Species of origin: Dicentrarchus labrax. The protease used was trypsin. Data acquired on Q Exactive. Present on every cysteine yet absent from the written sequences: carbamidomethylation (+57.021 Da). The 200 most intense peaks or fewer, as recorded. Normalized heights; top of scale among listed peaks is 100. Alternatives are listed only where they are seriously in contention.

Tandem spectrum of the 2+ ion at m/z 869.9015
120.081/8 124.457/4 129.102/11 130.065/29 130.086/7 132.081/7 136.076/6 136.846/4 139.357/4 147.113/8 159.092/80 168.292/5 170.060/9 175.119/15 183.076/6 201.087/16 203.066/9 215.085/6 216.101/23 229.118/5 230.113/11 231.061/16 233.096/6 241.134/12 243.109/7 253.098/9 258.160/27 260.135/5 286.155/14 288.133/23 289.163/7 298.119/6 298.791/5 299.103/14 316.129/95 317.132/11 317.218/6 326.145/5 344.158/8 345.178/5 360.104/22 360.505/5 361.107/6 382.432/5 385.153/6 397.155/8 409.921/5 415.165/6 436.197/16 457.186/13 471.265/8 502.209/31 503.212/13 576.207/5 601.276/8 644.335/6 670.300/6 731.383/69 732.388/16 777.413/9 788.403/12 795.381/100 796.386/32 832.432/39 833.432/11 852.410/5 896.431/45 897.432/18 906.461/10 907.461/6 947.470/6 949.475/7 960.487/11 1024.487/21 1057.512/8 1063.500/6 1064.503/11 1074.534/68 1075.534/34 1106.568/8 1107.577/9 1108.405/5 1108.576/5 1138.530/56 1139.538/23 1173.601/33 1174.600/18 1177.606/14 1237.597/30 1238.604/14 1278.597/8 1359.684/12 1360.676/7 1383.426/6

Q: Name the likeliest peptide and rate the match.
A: WEWVNQTPYVM[Oxidation]NR - very strong

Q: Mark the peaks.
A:
m/z 175.12: y1
m/z 289.16: y2
m/z 436.20: y3
m/z 795.38: y6
m/z 896.43: y7
m/z 1024.49: y8
m/z 1138.53: y9
m/z 1237.60: y10
m/z 316.13: b2
m/z 502.21: b3
m/z 601.28: b4
m/z 471.27: y4-CH4SO
m/z 731.38: y6-CH4SO
m/z 832.43: y7-CH4SO
m/z 960.49: y8-CH4SO
m/z 1074.53: y9-CH4SO
m/z 1173.60: y10-CH4SO
m/z 1359.68: y11-CH4SO
m/z 298.12: b2-H2O
m/z 288.13: a2
m/z 230.11: int QT
m/z 243.11: int NQ
m/z 258.16: int WV-CO
m/z 286.16: int WV
m/z 326.15: int NQT-H2O
m/z 344.16: int NQT
m/z 136.08: immonium Y
m/z 159.09: immonium W
m/z 317.13: b2 13C
m/z 503.21: b3 13C
m/z 732.39: y6-CH4SO 13C
m/z 796.39: y6 13C
m/z 833.43: y7-CH4SO 13C
m/z 897.43: y7 13C
m/z 1075.53: y9-CH4SO 13C
m/z 1139.54: y9 13C
m/z 1174.60: y10-CH4SO 13C
m/z 1238.60: y10 13C
m/z 1360.68: y11-CH4SO 13C